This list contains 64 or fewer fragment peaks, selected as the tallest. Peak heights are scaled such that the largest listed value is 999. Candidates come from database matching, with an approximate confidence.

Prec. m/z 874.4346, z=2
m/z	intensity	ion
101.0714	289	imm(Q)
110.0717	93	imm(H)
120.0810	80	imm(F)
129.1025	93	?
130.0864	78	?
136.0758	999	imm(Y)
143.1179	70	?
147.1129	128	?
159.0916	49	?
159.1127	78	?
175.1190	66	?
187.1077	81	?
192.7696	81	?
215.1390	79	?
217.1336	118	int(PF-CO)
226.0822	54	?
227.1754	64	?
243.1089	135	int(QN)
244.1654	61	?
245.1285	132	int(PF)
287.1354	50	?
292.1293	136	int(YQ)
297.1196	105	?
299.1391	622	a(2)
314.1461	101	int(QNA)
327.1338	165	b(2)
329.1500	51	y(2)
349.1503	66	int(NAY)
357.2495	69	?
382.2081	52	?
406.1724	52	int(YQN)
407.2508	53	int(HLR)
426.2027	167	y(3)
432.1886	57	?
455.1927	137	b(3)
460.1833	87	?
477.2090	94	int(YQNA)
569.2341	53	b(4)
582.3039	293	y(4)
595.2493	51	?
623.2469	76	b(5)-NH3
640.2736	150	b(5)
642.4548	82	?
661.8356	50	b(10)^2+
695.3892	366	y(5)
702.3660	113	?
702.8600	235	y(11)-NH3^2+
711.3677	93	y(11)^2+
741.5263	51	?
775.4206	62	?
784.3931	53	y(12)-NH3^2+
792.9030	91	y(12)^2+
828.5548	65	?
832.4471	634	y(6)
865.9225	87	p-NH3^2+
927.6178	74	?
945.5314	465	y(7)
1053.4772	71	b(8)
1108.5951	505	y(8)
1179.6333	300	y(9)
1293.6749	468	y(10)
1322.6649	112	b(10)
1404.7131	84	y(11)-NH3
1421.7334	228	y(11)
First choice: YYQNAYLHLRPFY, probability 0.99
PTMs: none | Theoretical neutral mass: 1746.8518 Da | Mass error: +1.6 ppm | Explained intensity: 81% | Bonds covered: 11 of 12 | Protein match: Alpha-2-macroglobulin-like protein 1 (A2ML1, A8K2U0) | Location: 434-446 | Species: Homo sapiens | Measured neutral mass: 1746.855 Da | Order not shown by the fragments: F12-Y13

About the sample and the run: The specimen is from Homo sapiens. Experimental condition: material: saliva; clinical group: healthy; fraction: 2. Fragmentation technique: HCD.